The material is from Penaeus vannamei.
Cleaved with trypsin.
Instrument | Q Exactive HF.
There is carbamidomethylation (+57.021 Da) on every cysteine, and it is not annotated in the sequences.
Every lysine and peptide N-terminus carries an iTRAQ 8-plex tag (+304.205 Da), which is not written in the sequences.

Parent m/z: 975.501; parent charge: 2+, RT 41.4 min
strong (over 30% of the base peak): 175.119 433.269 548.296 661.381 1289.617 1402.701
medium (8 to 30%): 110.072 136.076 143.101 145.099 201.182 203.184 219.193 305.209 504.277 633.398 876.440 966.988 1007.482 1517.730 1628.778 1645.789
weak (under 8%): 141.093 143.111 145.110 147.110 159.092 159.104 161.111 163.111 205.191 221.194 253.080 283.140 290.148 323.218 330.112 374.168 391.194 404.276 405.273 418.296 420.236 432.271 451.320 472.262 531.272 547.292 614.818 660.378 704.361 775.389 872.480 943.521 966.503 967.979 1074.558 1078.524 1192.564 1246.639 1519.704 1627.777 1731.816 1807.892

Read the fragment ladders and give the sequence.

From precursor m/z 975.501 and charge 2+, the neutral mass comes to 1948.987 Da.

The y ions, taken from the C-terminus, build up from water plus a proton (19.018):
y1 175.119: +156.101 = R
y2 290.148: +115.029 = D
y3 391.194: +101.046 = T
y4 504.277: +113.083 = L/I
y6 704.361: +200.084 = a gap that fits A + E (order open)
y7 775.389: +71.028 = A
y8 876.440: +101.051 = T
y9 1007.482: +131.042 = M
y10 1078.524: +71.042 = A
y11 1192.564: +114.040 = N
y12 1289.617: +97.053 = P
y13 1402.701: +113.084 = L/I
y14 1517.730: +115.029 = D
Between the last y ion and the whole peptide (MH+): 432.26 = Q with the terminal +304.21

From the N-terminus, the b series, with one proton (1.007) as its origin:
b1 433.269: +432.262 = Q with the terminal +304.21
b2 548.296: +115.027 = D
b3 661.381: +113.085 = L/I
b5 872.480: +211.099 = a gap that fits N + P (order open)
b6 943.521: +71.041 = A
b7 1074.558: +131.037 = M
b9 1246.639: +172.081 = a gap that fits A + T (order open)

These steps get as far as QDLPNAMTA[200.084 Da]LTDR, leaving the gaps open. L is written for L/I.

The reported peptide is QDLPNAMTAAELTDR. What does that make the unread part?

AE weighs 200.080, for the gap of 200.084.
The whole peptide comes to 1948.983 Da, against 1948.987 measured.

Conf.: 99%
Interpreted peaks: 175.119 y1, 283.140 int. PNA, 290.148 y2, 374.168 y3-NH3, 391.194 y3, 405.273 a1, 433.269 b1, 504.277 y4, 531.272 b2-NH3, 548.296 b2, 661.381 b3, 704.361 y6, 775.389 y7, 872.480 b5, 876.440 y8, 943.521 b6, 966.503 precursor-H2O++, 966.988 precursor-NH3++, 1007.482 y9, 1074.558 b7, 1078.524 y10, 1192.564 y11, 1246.639 b9, 1289.617 y12, 1402.701 y13, 1517.730 y14